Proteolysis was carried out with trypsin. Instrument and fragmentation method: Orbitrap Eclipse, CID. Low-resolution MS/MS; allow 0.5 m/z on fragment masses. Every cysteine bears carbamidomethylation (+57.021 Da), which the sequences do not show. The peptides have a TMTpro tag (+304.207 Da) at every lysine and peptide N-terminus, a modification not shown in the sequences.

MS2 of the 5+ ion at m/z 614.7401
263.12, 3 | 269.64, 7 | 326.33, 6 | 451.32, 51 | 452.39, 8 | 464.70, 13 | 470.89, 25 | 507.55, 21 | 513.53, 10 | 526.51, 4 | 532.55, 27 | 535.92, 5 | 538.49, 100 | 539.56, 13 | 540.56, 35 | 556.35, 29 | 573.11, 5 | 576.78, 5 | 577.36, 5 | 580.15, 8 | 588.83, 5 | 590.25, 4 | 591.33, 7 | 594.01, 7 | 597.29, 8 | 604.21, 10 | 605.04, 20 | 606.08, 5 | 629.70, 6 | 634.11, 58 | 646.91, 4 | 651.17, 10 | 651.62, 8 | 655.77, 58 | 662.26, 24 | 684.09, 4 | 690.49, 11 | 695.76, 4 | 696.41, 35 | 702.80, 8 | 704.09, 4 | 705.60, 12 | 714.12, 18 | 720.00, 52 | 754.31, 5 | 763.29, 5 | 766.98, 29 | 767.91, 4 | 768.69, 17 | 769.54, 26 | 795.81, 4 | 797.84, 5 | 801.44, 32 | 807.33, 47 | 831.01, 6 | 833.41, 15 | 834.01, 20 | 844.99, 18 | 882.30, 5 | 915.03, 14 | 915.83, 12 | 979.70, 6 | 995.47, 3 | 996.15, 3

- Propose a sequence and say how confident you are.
  KQTIENSQGAYQEAFDISK (0.99)

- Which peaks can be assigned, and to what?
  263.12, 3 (n/a) | 269.64, 7 (n/a) | 326.33, 6 (n/a) | 451.32, 51 (y1) | 452.39, 8 (y1 iso1) | 464.70, 13 (n/a) | 470.89, 25 (n/a) | 507.55, 21 (n/a) | 513.53, 10 (n/a) | 526.51, 4 (n/a) | 532.55, 27 (n/a) | 535.92, 5 (n/a) | 538.49, 100 (y2) | 539.56, 13 (y2 iso1) | 540.56, 35 (b4^2) | 556.35, 29 (n/a) | 573.11, 5 (n/a) | 576.78, 5 (n/a) | 577.36, 5 (n/a) | 580.15, 8 (n/a) | 588.83, 5 (n/a) | 590.25, 4 (n/a) | 591.33, 7 (n/a) | 594.01, 7 (n/a) | 597.29, 8 (n/a) | 604.21, 10 (n/a) | 605.04, 20 (b5^2) | 606.08, 5 (n/a) | 629.70, 6 (n/a) | 634.11, 58 (n/a) | 646.91, 4 (n/a) | 651.17, 10 (n/a) | 651.62, 8 (y3) | 655.77, 58 (n/a) | 662.26, 24 (b6^2) | 684.09, 4 (n/a) | 690.49, 11 (n/a) | 695.76, 4 (n/a) | 696.41, 35 (n/a) | 702.80, 8 (y9^2) | 704.09, 4 (n/a) | 705.60, 12 (b7^2) | 714.12, 18 (n/a) | 720.00, 52 (n/a) | 754.31, 5 (n/a) | 763.29, 5 (n/a) | 766.98, 29 (y11^2) | 767.91, 4 (n/a) | 768.69, 17 (n/a) | 769.54, 26 (b8^2) | 795.81, 4 (n/a) | 797.84, 5 (n/a) | 801.44, 32 (n/a) | 807.33, 47 (n/a) | 831.01, 6 (y12^2) | 833.41, 15 (b10^2) | 834.01, 20 (n/a) | 844.99, 18 (n/a) | 882.30, 5 (n/a) | 915.03, 14 (b11^2) | 915.83, 12 (n/a) | 979.70, 6 (n/a) | 995.47, 3 (n/a) | 996.15, 3 (y15^2)